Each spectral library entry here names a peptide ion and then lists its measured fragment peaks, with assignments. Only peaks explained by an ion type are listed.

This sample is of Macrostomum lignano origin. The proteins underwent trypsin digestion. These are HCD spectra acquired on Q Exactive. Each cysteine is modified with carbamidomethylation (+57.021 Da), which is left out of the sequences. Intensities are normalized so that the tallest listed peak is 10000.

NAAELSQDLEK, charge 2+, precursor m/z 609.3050
{158.092, 10000} a2; {186.087, 9038} b2; {719.357, 4946} y6
{1032.521, 4006} y9; {832.442, 3770} y7; {257.125, 3760} b3
{961.484, 3015} y8; {331.125, 2145} internal SQD; {240.098, 2073} b3-17
{201.087, 1871} internal AE; {389.239, 1859} y3; {504.267, 1801} y4
{147.113, 1592} y1; {198.088, 1349} internal SQ-18; {444.209, 1343} internal LSQD
{129.102, 1342} y1-18; {386.167, 1271} b4; {276.155, 1139} y2
{169.061, 1084} b2-17; {632.325, 987} y5; {102.055, 976} immonium E
{943.474, 972} y8-18; {258.145, 912} y2-18; {143.082, 824} internal AA
{239.114, 768} b3-18; {216.098, 764} internal SQ; {173.092, 743} internal AE-28
{201.123, 743} internal LS; {130.086, 740} y1-17; {272.124, 663} internal AAE
{115.087, 656} internal AA-28; {229.130, 599} a3; {244.093, 591} internal QD
{615.300, 576} y5-17; {243.134, 535} internal EL; {314.171, 503} internal AEL
{369.140, 460} b4-17; {229.118, 432} internal DL; {215.139, 423} internal EL-28
{173.128, 421} internal LS-28; {357.177, 410} internal QDL
Confidence: 99%

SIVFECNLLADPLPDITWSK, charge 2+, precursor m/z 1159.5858
{846.437, 10000} y7; {1056.574, 8833} y9; {201.124, 6709} b2
{521.272, 5059} y4; {129.102, 4717} y1-18; {300.192, 4187} b3
{173.129, 3911} a2; {120.081, 3872} immonium F; {234.145, 3455} y2
{420.224, 3015} y3; {634.357, 2830} y5; {1171.597, 2435} y10
{388.165, 2288} internal CNL; {326.172, 2266} internal DPL; {1242.636, 2122} y11
{275.081, 1927} internal CN; {277.118, 1913} internal FE; {159.092, 1729} immonium W
{247.144, 1614} internal VF; {437.150, 1602} internal FEC; {1355.725, 1559} y12
{219.150, 1532} internal VF-28; {427.218, 1489} internal PDIT; {963.459, 1476} b8
{147.113, 1475} y1; {213.088, 1471} internal DP; {183.150, 1351} internal PL-28
{211.144, 1222} internal PL; {376.186, 1113} internal VFE; {423.222, 1030} internal DPLP
{228.134, 1022} internal NL; {133.043, 1006} immonium C(cam); {536.307, 977} internal PLPDI
{341.217, 973} internal NLL; {558.293, 953} b5-18; {130.086, 942} y1-17
{404.122, 938} internal ECN; {551.190, 890} internal FECN; {197.128, 888} internal IT-18
{386.112, 887} internal ECN-18; {215.139, 827} internal IT; {290.080, 817} internal EC
{447.259, 770} b4; {959.513, 765} y8; {249.123, 749} internal FE-28
Confidence: 99%

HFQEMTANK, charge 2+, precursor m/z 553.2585
{129.102, 10000} y1-18; {110.072, 5830} immonium H; {120.081, 3184} immonium F
{147.113, 2233} y1; {130.087, 1707} y1-17; {285.135, 1221} b2
{257.140, 1052} a2; {101.072, 907} immonium Q; {102.056, 874} immonium E
{261.156, 667} y2; {542.236, 582} b4; {244.129, 540} y2-17
{968.450, 399} y8; {395.183, 369} b3-18
Confidence: 99%

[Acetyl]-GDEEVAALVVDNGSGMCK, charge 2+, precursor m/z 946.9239
{473.152, 10000} b4; {572.220, 7041} b5; {643.257, 6777} b6
{344.109, 6177} b3; {714.294, 3491} b7; {967.398, 3037} y9
{245.077, 2771} internal DE; {1066.466, 2639} y10; {868.330, 2432} y8
{307.143, 2355} y2; {753.302, 2015} y7; {259.092, 1924} internal EE
{1179.551, 1641} y11; {639.259, 1520} y6; {495.206, 1504} y4
{215.066, 1417} b2; {1321.624, 1305} y13; {1250.587, 1267} y12
{374.120, 1146} internal DEE; {102.055, 1143} immonium E; {582.238, 1013} y5
{455.142, 956} b4-18; {129.102, 776} y1-18; {356.109, 765} internal DEE-18
{316.113, 726} a3; {554.210, 685} b5-18; {147.113, 630} y1
{827.378, 610} b8; {241.082, 554} internal EE-18; {438.185, 549} y3
{625.248, 508} b6-18; {326.098, 482} b3-18; {289.133, 430} y2-18
{736.276, 412} y7-17; {256.165, 333} internal AAL; {171.113, 320} internal VA
{851.304, 319} y8-17; {1049.441, 313} y10-17; {949.380, 312} y9-18
{544.223, 303} a5; {355.234, 300} internal VAAL; {445.157, 282} a4
{1420.687, 282} y14; {213.160, 272} internal LV; {130.086, 270} y1-17
{185.165, 260} internal LV-28; {242.150, 250} internal VAA
Confidence: 99%

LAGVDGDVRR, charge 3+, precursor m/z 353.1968
{129.102, 10000} internal GV-28; {215.648, 7432} y3(2+); {301.672, 6699} y5(2+)
{437.231, 5923} y8(2+); {472.749, 5488} y9(2+); {175.119, 4307} y1
{157.134, 3997} a2; {700.338, 1885} y6-17; {157.097, 1873} internal GV
{185.129, 1357} b2; {359.186, 1154} y6(2+); {585.310, 994} y5-17
{413.262, 915} y3-17; {112.087, 896} immonium R-17; {187.108, 829} internal VD-28
{717.360, 825} y6; {430.289, 816} y3; {408.720, 696} y7(2+)
{158.092, 485} y1-17; {272.124, 471} internal GVD; {215.103, 462} internal VD
{699.350, 457} y6-18; {602.337, 435} y5; {129.066, 432} internal AG
{314.193, 426} y2-17; {428.225, 381} y8-18(2+); {101.072, 376} internal AG-28
{228.134, 334} internal AGV
Confidence: 99%

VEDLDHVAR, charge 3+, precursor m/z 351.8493
{201.124, 10000} a2; {175.119, 8816} y1; {482.284, 8210} y4
{345.225, 7883} y3; {110.072, 6814} immonium H; {241.645, 6198} y4(2+)
{246.156, 6113} y2; {597.311, 5960} y5; {102.056, 3074} immonium E
{299.159, 3046} y5(2+); {468.731, 2619} y8-18(2+); {245.077, 2173} internal ED
{143.118, 2032} internal VA-28; {253.093, 2010} internal DH; {229.118, 1984} b2
{413.215, 1828} y7(2+); {227.066, 1785} internal ED-18; {355.701, 1761} y6(2+)
{158.093, 1581} y1-17; {237.135, 1348} internal HV; {710.396, 1324} y6
{112.087, 1230} immonium R-17; {217.082, 1116} internal ED-28; {171.113, 1097} internal VA
{346.696, 1001} y6-18(2+); {229.130, 920} y2-17; {290.153, 865} y5-18(2+)
{225.099, 833} internal DH-28
Confidence: 99%